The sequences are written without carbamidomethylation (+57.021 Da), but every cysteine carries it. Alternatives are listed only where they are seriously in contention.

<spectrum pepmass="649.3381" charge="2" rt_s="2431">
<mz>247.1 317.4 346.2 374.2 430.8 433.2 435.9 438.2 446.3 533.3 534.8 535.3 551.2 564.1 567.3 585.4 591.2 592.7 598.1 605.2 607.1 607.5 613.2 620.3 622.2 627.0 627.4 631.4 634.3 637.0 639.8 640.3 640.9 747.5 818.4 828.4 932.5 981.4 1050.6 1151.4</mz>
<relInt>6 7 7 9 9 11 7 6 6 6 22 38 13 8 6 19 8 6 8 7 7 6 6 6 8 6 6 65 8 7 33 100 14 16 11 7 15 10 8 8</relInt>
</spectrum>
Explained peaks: 317.4 (y3 +GLK); 446.3 (y4 +E); 747.5 (y7 +STI); 374.2 (y7++); 818.4 (y8 +A); 932.5 (y9 +N); 535.3 (y10++ +H); 551.2 (b5); 981.4 (b9); 1151.4 (b11 +GL); 533.3 (b5-H2O); 620.3 (b6-H2O); 640.3 (prec-H2O++)
Possible identities: {"IDHNASTIEGLK": 0.99}
Monoisotopic mass: 1296.6674 Da
Precursor mass error: -4.4 ppm
Bond coverage: 7 of 11
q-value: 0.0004
Protein: Uncharacterized protein (AB1Y20_010167, A0AB34K4A1)
Location: 666-677

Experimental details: The analysed material came from Prymnesium parvum. Experimental condition: strain: 12B1; material: lyophilized cell pellet; extract: tryptic peptides (urea/SDS lysate). The peptides come from proteins digested with trypsin. The instrument was Orbitrap Fusion, and the fragmentation method was CID. Fragment masses are of low resolution, good to about 0.5 m/z.